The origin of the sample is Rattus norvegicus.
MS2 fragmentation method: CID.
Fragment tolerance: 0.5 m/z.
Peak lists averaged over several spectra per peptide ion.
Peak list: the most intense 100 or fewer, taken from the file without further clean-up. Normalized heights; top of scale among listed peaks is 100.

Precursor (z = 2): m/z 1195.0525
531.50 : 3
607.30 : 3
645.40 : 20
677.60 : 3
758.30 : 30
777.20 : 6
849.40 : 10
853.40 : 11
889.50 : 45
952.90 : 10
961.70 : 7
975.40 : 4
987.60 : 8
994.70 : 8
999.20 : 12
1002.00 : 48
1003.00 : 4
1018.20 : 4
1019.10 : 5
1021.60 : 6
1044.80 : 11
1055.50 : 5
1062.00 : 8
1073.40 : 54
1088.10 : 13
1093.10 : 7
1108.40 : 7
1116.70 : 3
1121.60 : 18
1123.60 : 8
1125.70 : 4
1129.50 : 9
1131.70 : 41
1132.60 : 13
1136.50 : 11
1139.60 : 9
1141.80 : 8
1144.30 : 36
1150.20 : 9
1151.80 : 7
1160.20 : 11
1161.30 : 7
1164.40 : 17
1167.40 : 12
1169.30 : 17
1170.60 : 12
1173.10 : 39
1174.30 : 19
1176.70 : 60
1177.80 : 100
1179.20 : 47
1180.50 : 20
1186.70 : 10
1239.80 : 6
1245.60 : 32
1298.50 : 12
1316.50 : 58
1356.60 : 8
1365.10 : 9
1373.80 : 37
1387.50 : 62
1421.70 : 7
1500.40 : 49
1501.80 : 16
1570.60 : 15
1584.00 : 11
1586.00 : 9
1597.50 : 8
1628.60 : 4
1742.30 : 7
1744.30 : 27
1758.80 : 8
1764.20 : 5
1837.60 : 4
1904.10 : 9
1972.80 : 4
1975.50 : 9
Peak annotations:
- y5, 645.40
- y6, 758.30
- y7, 889.50
- y9, 1131.70
- y10, 1245.60
- y11, 1316.50
- y15, 1758.80
- y17++, 1018.20
- y19++, 1139.60
- b9, 1073.40
- b10, 1144.30
- b17, 1972.80
- y11-H2O, 1298.50
- b9-H2O, 1055.50
- y12 or b12, 1387.50
- b13 or y13, 1500.40
- y9 13C, 1132.60
Leading candidate: Q[Gln->pyro-Glu]QDFEEELAANEIMLNNLER (very high, 99%)
Modifications: cyclisation to pyroglutamate on Q1
Chemical formula: C101H157N27O38S
Calculated mass: 2388.0904 Da
Matched intensity: 37%
Cleavages seen: 10 of 19